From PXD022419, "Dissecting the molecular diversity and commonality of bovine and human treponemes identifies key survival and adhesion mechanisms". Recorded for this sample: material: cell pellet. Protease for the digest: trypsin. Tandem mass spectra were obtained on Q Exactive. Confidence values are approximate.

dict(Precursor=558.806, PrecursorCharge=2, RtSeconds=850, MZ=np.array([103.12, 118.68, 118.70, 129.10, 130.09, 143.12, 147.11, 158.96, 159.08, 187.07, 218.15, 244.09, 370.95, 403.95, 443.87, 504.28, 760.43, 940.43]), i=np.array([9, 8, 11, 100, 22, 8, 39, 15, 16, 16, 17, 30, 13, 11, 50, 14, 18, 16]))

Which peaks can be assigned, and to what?
- 147.11: y1
- 218.15: y2
- 504.28: y5
- 760.43: y7
- 187.07: b2
- 244.09: b3
- 129.10: y1-H2O
- 130.09: y1-NH3
- 159.08: a2

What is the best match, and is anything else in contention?
1. DAGIKQTNAAK, probability 99%

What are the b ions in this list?
b2 and b3.

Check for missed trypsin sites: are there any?
1 missed: after K5.

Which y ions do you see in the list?
y1, y2, y5 and y7.

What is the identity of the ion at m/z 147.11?
m/z 147.11 is due to y1, that is, the last residue (K), charge 1+.